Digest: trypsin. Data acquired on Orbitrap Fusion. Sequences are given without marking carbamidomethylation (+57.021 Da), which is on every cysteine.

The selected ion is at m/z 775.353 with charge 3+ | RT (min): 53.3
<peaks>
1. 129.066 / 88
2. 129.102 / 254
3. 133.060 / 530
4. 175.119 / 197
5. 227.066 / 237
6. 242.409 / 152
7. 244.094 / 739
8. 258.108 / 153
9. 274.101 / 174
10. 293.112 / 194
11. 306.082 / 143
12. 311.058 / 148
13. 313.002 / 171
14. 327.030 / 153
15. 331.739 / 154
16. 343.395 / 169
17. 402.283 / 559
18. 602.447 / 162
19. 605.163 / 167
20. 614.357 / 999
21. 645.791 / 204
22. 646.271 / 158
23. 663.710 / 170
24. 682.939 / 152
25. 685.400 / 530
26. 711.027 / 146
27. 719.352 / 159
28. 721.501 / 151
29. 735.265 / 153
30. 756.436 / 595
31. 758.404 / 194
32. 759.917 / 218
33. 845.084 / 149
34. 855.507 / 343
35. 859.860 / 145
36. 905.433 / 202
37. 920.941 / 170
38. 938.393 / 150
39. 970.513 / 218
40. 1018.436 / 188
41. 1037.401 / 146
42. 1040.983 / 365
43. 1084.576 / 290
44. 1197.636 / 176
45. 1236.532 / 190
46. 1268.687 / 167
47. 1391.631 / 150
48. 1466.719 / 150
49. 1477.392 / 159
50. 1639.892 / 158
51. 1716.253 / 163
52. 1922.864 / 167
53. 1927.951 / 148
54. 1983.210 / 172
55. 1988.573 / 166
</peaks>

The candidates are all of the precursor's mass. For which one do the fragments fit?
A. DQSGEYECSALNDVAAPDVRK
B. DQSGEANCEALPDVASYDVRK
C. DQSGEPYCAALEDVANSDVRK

Option A: DQSGEYECSALNDVAAPDVRK.

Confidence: 0.99
Ion assignments:
  402.28 y3
  614.36 y5
  685.40 y6
  756.44 y7
  855.51 y8
  970.51 y9
  1084.58 y10
  1197.64 y11
  1268.69 y12
  1040.98 y19++
  244.09 b2
  129.10 y1-H2O
  227.07 b2-NH3
  274.10 SGE internal
  293.11 EY internal